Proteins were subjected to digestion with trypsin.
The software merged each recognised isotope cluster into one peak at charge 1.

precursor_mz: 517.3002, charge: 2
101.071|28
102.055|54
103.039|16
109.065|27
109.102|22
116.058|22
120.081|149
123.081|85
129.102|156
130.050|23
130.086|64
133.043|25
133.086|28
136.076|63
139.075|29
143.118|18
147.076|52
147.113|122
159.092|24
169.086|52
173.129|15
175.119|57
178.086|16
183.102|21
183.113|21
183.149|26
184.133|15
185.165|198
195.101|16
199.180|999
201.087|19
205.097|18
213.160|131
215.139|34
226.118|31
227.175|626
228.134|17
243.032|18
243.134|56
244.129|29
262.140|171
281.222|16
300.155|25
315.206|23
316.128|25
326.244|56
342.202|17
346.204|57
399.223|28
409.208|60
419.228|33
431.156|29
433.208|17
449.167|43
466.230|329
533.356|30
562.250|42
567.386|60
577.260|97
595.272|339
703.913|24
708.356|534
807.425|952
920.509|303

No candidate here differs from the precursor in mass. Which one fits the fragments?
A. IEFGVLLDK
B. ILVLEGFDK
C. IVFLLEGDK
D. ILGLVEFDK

B, namely ILVLEGFDK. Ion matches (b and y): 4 for A, 10 for B, 4 for C and 6 for D.

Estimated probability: 99%
Fragment annotation:
199.180	a_2
807.425	y_7
227.175	b_2
708.356	y_6
595.272	y_5
466.230	y_4
920.509	y_8
185.165	LV-CO internal
262.140	y_2
129.102	y_1-H2O
120.081	Imm-F
213.160	LV internal
147.113	y_1
577.260	y_5-H2O
130.086	y_1-NH3
409.208	y_3
243.134	LE internal
326.244	b_3
102.055	Imm-E
449.167	EGFD internal
215.139	LE-CO internal
244.129	y_2-H2O
399.223	VLEG internal
300.155	LEG internal
205.097	GF internal
342.202	VLE internal